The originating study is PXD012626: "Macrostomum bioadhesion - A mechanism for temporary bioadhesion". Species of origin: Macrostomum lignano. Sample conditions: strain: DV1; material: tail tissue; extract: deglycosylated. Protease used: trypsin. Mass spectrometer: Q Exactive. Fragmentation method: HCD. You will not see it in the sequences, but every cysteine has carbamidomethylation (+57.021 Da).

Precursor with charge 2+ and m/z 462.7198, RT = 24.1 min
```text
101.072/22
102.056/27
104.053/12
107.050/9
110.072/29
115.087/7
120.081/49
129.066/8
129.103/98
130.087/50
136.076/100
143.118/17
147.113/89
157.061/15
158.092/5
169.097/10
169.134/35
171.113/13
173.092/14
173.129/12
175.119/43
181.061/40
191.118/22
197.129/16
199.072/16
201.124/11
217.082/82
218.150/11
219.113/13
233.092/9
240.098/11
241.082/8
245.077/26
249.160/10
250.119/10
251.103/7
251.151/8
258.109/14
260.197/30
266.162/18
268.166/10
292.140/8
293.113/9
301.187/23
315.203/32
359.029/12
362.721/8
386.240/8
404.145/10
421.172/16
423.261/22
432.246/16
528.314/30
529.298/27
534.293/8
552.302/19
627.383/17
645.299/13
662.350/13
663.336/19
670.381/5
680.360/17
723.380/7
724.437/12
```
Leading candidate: DEQEYIK, probability 0.99
Modifications: none | Molecular formula: C40H61N9O16 | Calculated monoisotopic mass: 923.4236 Da | Intensity explained: 46% | Bond coverage: 5 of 6 | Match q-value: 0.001 | Measured neutral mass: 923.425 Da
Interpreted peaks: 147.113 y1, 260.197 y2, 423.261 y3, 552.302 y4, 680.360 y5, 245.077 b2, 129.103 y1-H2O, 130.087 y1-NH3, 534.293 y4-H2O, 662.350 y5-H2O, 663.336 y5-NH3, 217.082 a2, 421.172 int. QEY, 101.072 immonium Q, 102.056 immonium E, 136.076 immonium Y